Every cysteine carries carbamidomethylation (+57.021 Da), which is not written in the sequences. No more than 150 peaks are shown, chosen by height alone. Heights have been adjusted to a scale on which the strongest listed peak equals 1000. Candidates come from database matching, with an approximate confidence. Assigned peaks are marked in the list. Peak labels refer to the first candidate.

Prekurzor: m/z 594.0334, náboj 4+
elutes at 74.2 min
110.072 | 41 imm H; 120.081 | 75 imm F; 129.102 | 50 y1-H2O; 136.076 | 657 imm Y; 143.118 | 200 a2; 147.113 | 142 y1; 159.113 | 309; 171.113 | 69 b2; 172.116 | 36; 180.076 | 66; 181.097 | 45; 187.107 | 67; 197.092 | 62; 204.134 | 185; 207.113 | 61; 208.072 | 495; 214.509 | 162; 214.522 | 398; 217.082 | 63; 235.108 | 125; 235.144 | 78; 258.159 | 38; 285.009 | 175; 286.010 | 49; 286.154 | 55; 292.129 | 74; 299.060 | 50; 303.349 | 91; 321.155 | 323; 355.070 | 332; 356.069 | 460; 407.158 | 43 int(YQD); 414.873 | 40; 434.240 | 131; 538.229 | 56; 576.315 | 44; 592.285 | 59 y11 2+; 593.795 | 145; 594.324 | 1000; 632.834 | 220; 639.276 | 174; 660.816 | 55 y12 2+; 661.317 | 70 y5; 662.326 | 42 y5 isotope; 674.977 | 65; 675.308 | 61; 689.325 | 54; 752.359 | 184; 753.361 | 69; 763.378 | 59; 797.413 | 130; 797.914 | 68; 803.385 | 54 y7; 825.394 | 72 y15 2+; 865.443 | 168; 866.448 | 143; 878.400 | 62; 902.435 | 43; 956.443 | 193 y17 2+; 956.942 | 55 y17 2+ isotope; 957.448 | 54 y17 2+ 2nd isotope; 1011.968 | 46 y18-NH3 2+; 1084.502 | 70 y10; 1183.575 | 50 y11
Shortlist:
1. VAYQDFSEIHVSGHAAQEEQK (prob. 90%)
Bonds covered: 9 of 20 | Precursor neutral mass: 2372.104 Da | Residues the ladder does not order: V1-A2, Y3-Q4, D5-F6, S7-I9, S12-H14, Q17-Q20

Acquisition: Organism(s): Nautilia sp. PV-1. Conditions of this sample: strain: PV-1; material: cells; genome: NZ_CP026530. Digestion protease: trypsin. The mass spectrometer was Q Exactive HF.